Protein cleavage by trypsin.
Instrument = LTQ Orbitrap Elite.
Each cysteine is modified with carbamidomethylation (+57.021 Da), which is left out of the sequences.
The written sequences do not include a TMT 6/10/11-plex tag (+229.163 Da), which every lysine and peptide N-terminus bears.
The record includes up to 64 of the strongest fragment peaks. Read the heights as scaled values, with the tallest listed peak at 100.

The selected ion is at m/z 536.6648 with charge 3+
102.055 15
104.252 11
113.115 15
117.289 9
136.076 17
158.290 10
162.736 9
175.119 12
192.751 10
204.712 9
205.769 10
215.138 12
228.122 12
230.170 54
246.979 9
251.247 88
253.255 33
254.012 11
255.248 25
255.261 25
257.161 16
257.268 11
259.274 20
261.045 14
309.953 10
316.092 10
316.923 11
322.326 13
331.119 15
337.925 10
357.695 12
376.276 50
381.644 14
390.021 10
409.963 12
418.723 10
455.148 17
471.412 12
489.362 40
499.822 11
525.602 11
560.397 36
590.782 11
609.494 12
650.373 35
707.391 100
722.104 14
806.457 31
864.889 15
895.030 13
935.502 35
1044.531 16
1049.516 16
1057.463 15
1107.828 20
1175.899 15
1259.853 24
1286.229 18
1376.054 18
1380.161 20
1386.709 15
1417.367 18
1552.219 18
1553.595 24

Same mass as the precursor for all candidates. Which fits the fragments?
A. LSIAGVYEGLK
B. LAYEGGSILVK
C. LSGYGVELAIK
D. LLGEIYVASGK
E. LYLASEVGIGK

(C)
Tally of matched b and y ions: 2 for A, 1 for B, 7 for C, 1 for D and 1 for E.

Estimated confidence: secure, 99%
What each peak is: 102.055 immonium E, 136.076 immonium Y, 230.170 whole tag, 376.276 y1, 489.362 y2, 560.397 y3, 650.373 b4, 707.391 b5, 806.457 b6, 935.502 b7